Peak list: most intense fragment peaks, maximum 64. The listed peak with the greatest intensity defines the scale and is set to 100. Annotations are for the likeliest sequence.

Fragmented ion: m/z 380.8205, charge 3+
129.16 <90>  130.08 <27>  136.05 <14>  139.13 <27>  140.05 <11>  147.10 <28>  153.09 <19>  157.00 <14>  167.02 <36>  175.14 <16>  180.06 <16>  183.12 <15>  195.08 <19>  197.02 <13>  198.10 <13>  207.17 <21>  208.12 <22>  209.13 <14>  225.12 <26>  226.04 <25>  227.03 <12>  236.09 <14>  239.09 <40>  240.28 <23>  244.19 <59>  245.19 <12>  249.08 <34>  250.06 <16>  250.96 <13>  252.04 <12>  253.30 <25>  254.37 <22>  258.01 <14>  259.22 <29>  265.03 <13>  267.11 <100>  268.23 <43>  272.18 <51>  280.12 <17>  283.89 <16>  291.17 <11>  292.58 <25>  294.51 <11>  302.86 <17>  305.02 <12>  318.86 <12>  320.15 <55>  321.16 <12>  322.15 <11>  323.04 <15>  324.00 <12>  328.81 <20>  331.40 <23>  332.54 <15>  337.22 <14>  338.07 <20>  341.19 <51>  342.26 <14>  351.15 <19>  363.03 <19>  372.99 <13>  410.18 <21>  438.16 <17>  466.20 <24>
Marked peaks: {"129.16": "y1-18", "147.10": "y1", "239.09": "a2", "244.19": "y2", "249.08": "b2-18", "267.11": "b2", "320.15": "b3-18", "338.07": "b3 or y5^2+", "466.20": "b4"}
Ranking:
1) HEAKS[+79.9663]PS[+79.9663]PK [0.99]
Modifications: phosphorylation on S5 and phosphorylation on S7
Molecular formula: C42H71N13O20P2
Precursor error: -1.5 ppm
Share of listed intensity explained: 30%
Protein match: Opioid growth factor receptor (Ogfr, Q99PG2)
Residues the ladder does not order: H1-E2, A3-K4, S5-S7

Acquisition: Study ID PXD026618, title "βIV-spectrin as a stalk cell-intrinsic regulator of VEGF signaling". The specimen is from Mus musculus. Conditions of this sample: material: endothelial cells; extract: phosphopeptide enrichment, TiO2. Instrument used: Orbitrap Fusion Lumos. Low-resolution MS/MS; allow 0.5 m/z on fragment masses.